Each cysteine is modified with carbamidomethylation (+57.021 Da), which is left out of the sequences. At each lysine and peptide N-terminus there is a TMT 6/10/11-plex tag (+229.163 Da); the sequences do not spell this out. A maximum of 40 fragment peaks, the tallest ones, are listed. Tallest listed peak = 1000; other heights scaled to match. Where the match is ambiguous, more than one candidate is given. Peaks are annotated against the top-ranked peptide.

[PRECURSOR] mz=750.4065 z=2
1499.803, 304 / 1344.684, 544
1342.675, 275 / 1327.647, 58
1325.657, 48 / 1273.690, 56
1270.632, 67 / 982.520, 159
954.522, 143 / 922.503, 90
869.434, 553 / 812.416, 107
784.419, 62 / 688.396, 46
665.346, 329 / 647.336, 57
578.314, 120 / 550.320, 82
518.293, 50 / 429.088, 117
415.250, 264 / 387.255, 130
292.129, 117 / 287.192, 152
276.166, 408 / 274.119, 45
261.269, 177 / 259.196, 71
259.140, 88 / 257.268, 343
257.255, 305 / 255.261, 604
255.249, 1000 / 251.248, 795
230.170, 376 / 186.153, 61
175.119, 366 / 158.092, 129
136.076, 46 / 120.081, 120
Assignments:
y1 +R: 175.12
y2 +T: 276.17
y4 +LE: 518.29
y6 +GL: 688.40
y8 +SF: 922.50
b1 +G: 287.19
b2 +Q: 415.25
b3 +Y: 578.31
b4 +S: 665.35
b5 +F: 812.42
b6 +G: 869.43
b7 +L: 982.52
y1-NH3: 158.09
y2-NH3: 259.14
b4-H2O: 647.34
a1: 259.20
a2: 387.26
a3: 550.32
a5: 784.42
a7: 954.52
p: 1499.80
internal-SFG-H2O: 274.12
internal-SFG: 292.13
imm. F: 120.08
imm. Y: 136.08
tag ion: 230.17
Likeliest peptide: GQYSFGLLETR - very strong, 99%
PTMs: only the fixed ones
Elemental formula: C65[13C]4H107N16[15N]O20
Calculated monoisotopic mass: 1498.7983 Da
Share of listed intensity explained: 50%
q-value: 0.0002
Residues the ladder does not order: L8-E9

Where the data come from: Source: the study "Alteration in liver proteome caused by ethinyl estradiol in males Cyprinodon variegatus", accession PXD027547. Sample: Cyprinodon variegatus. Sample conditions: run type: fraction series; material: liver; sex: male; TMT mix: 5 ethinyl estradiol 100 ng/L pools and 5 solvent control (DMSO) pools; time: 7 days exposure. Enzyme used for proteolysis: trypsin. Spectrometer: LTQ Orbitrap Elite.